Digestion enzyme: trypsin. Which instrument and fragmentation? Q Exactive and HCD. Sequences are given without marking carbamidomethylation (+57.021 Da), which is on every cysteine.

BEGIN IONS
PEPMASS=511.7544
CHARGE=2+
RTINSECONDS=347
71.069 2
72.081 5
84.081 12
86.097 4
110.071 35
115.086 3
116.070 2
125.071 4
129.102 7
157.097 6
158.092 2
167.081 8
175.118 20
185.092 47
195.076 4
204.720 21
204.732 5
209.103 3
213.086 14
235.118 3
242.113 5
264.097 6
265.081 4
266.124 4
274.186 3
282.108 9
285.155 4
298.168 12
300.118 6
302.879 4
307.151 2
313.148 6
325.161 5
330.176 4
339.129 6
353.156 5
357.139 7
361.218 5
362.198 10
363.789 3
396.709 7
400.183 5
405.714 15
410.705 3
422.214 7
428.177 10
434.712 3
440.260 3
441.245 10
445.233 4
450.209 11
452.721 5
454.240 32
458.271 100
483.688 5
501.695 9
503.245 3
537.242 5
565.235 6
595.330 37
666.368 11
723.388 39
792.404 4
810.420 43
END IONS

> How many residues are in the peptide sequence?
Residues: 10.

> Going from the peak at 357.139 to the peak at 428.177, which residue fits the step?
Peak-to-peak difference 71.038; matches alanine (A), residue mass 71.037.

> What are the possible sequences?
DPSGAHPSVR (99%)

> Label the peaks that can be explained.
y4 (458.271), a2 (185.092), y8 (810.420), y7 (723.388), y5 (595.330), immonium H (110.071), y9^2 (454.240), y1 (175.118), y8^2 (405.714), b2 (213.086), y5^2 (298.168), y6 (666.368), internal PSGAH (450.209), y4-17 (441.245), b5 (428.177), y7^2 (362.198), b3-18 (282.108), y8-18^2 (396.709), b4 (357.139), internal PSGA (313.148), b4-18 (339.129), b6 (565.235), b3 (300.118), internal PSG (242.113), a6 (537.242), internal SGAH (353.156), a5 (400.183), y3 (361.218), immonium V (72.081), y8-18 (792.404), b2-18 (195.076), internal GAH (266.124), y9-18^2 (445.233), internal AH (209.103), y4-18 (440.260), y2 (274.186), p-17^2 (503.245), internal HP (235.118), y1-17 (158.092)

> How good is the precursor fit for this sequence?
The expected m/z is 511.7543, making the error +0.1 ppm.